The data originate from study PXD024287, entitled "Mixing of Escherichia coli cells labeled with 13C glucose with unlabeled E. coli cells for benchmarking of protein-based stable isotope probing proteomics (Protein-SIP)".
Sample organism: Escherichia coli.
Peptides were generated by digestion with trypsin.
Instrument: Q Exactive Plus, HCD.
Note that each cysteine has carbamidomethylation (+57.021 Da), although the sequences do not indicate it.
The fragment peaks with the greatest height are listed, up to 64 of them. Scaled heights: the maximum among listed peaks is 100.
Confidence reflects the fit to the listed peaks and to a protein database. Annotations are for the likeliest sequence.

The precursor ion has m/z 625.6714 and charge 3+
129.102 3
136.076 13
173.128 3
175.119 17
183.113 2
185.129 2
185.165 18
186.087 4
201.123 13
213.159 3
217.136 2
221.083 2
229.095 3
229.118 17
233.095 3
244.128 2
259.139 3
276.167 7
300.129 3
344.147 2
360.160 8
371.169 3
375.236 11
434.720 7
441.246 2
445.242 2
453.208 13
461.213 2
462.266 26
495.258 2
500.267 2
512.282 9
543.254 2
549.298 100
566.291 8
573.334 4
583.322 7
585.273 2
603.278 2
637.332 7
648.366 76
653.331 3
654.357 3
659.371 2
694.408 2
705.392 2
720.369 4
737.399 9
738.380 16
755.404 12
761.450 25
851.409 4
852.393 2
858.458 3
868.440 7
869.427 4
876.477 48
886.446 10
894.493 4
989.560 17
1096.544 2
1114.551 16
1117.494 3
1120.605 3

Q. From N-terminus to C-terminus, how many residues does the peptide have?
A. The peptide is 18 residues long.

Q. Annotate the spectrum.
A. 173.128 is int(VT-CO) | 175.119 is y_1 | 183.113 is int(VT-H2O) | 185.165 is a_2 | 186.087 is int(NA) | 201.123 is int(VT) | 213.159 is b_2 | 229.095 is int(NN) | 229.118 is int(ID) | 233.095 is int(TM) | 244.128 is int(AAT) | 259.139 is y_2-NH3 | 276.167 is y_2 | 300.129 is int(NNA) | 360.160 is int(MID) | 371.169 is int(NNAA) | 375.236 is y_3 | 441.246 is b_4 | 445.242 is y_4-NH3 | 462.266 is y_4 | 495.258 is b_5-NH3 | 512.282 is b_5 | 549.298 is y_5 | 566.291 is b_6-NH3 | 583.322 is b_6 | 637.332 is b_7-NH3 | 648.366 is y_6 | 654.357 is b_7 | 737.399 is b_8-H2O | 738.380 is b_8-NH3 | 755.404 is b_8 | 761.450 is y_7 | 858.458 is y_8-H2O | 868.440 is b_9-H2O | 869.427 is b_9-NH3 | 876.477 is y_8 | 886.446 is b_9 | 989.560 is y_9 | 1096.544 is b_11-H2O | 1114.551 is b_11 | 1120.605 is y_10

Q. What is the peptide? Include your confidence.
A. LVNNAAATMIDIVSSVTR
Certainty: confident

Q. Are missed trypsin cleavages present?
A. None present.